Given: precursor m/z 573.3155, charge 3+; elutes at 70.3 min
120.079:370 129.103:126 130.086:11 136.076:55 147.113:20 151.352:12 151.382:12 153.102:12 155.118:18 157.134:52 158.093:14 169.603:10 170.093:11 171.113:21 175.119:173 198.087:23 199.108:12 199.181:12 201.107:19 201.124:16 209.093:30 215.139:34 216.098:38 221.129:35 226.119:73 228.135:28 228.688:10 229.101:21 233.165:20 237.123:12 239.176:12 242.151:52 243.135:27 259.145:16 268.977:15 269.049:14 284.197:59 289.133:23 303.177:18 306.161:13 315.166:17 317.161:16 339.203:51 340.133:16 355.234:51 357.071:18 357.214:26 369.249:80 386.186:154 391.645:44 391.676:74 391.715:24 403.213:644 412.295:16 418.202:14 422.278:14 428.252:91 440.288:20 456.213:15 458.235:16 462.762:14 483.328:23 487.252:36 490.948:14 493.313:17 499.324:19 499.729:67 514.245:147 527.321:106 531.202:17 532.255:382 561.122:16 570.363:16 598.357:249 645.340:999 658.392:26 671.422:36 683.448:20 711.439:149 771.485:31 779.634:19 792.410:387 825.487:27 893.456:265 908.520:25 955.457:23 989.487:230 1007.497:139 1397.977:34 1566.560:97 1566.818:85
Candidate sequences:
1. DKLAVAINTFLEPMR | very strong
Elemental formula: C77H128N20O22S
Monoisotopic mass: 1716.9233 Da
Precursor error: +0.8 ppm
Matched intensity: 78%
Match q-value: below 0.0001
Source protein: Tryptophan--tRNA ligase (trpS, A0A0B7GX31)
Position in protein: 275-289
Measured neutral mass: 1716.925 Da
Matched peaks:
ion	m/z
y1+	175.119
y2+	306.161
y3+	403.213
y4+	532.255
y5+	645.340
y6+	792.410
y7+	893.456
y8+	1007.497
b3+	357.214
b4+	428.252
b5+	527.321
b6+	598.357
b7+	711.439
b8+	825.487
y1-NH3+	158.093
y2-NH3+	289.133
y3-NH3+	386.186
y4-H2O+	514.245
y8-H2O+	989.487
b2-H2O+	226.119
b3-H2O+	339.203
b9-H2O+	908.520
a5+	499.324
a6+	570.363
a7+	683.448
internal-AV	171.113
internal-NT-H2O	198.087
internal-PM-CO	201.107
internal-LE-CO	215.139
internal-NT	216.098
internal-IN	228.135
internal-PM	229.101
internal-AVA	242.151
internal-LE	243.135
internal-LAV	284.197
internal-LAVA	355.234
internal-KLAV	412.295
imm F	120.079

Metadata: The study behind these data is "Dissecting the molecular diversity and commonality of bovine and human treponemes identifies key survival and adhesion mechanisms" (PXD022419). Conditions of this sample: organism: Treponema phagedenis; material: cell pellet. enzyme=trypsin. The experiment used Q Exactive as its mass spectrometer.